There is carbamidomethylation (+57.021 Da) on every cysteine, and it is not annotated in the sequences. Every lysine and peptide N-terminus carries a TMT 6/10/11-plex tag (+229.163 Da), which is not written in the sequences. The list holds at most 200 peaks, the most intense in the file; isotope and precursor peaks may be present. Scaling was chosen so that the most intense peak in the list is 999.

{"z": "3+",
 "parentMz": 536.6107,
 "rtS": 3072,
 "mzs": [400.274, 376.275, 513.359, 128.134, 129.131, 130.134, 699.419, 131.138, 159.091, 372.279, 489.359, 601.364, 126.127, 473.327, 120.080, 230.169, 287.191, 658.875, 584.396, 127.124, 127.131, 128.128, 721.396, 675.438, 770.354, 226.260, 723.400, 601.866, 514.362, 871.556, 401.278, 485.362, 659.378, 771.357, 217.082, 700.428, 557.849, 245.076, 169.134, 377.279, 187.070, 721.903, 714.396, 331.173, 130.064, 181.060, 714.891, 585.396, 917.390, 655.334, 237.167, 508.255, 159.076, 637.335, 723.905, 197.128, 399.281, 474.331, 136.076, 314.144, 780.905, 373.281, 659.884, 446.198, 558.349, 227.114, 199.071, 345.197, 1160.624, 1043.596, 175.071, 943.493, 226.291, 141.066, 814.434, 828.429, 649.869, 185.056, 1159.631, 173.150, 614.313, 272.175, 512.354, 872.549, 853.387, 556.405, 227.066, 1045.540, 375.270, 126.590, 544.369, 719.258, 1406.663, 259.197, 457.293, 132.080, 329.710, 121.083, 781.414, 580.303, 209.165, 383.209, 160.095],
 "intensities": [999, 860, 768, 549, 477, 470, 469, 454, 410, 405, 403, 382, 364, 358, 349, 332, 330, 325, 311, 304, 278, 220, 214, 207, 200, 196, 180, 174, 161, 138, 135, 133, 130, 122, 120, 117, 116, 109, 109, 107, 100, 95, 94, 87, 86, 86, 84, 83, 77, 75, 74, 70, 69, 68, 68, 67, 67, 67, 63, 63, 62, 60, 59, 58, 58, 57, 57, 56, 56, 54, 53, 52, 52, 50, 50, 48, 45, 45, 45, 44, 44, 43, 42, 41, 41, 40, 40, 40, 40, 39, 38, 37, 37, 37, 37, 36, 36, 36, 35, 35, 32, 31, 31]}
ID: DYFDM[Oxidation]FAPK, probability 0.99
Mods: oxidation on M5
Precursor error: -0.3 ppm
Intensity explained: 38%
Protein: Paxillin (PXN, P49023)
Protein positions: 467-475
Order not shown by the fragments: none
Interpreted peaks: 120.080 (F immonium) | 121.083 (F immonium isotope) | 126.127 (reporter ion) | 127.124 (reporter ion) | 127.131 (reporter ion) | 128.128 (reporter ion) | 128.134 (reporter ion) | 129.131 (reporter ion) | 130.134 (reporter ion) | 131.138 (reporter ion) | 136.076 (Y immonium) | 230.169 (cleaved tag) | 237.167 (y2++) | 345.197 (b1) | 376.275 (y1) | 377.279 (y1 isotope) | 473.327 (y2) | 474.331 (y2 isotope) | 508.255 (b2) | 544.369 (y3) | 655.334 (b3) | 770.354 (b4) | 771.357 (b4 isotope) | 853.387 (b5-CH4SO) | 917.390 (b5)

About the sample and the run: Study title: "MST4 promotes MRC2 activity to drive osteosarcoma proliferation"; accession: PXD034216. Organism of origin: Homo sapiens. Conditions of this sample: strain: SaOS-2; material: osteosarcoma cells; tmt mix: MST4 overexpression and empty vector control, three replicates each. Proteins were digested with trypsin. The instrument was Orbitrap Fusion, and the fragmentation method was HCD.